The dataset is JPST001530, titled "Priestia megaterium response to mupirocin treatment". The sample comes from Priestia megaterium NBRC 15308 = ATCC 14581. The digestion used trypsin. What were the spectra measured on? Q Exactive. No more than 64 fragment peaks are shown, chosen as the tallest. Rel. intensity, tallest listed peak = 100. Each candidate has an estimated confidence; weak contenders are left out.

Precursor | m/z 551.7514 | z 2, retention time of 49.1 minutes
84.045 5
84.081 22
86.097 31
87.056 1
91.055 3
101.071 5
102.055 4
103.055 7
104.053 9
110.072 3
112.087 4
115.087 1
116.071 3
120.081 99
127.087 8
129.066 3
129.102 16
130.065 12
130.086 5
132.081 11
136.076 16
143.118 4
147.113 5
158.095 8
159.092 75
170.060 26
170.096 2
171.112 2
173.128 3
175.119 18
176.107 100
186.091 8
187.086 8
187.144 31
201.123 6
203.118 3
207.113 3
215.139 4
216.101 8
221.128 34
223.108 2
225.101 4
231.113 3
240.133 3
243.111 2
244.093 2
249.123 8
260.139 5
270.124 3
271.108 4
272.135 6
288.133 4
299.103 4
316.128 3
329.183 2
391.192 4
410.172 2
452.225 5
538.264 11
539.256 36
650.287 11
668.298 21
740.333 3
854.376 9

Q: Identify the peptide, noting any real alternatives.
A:
  FTWESYNR, probability 0.99

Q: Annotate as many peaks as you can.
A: 84.05 = immonium E-H2O; 87.06 = immonium N; 102.06 = immonium E; 112.09 = immonium R-NH3; 120.08 = immonium F; 136.08 = immonium Y; 159.09 = immonium W; 175.12 = y1; 221.13 = a2; 231.11 = b2-H2O; 249.12 = b2; 260.14 = TW-CO internal; 270.12 = TW-H2O internal; 272.14 = y2-NH3; 288.13 = TW internal; 316.13 = WE internal; 452.23 = y3; 539.26 = y4; 650.29 = y5-H2O; 668.30 = y5; 854.38 = y6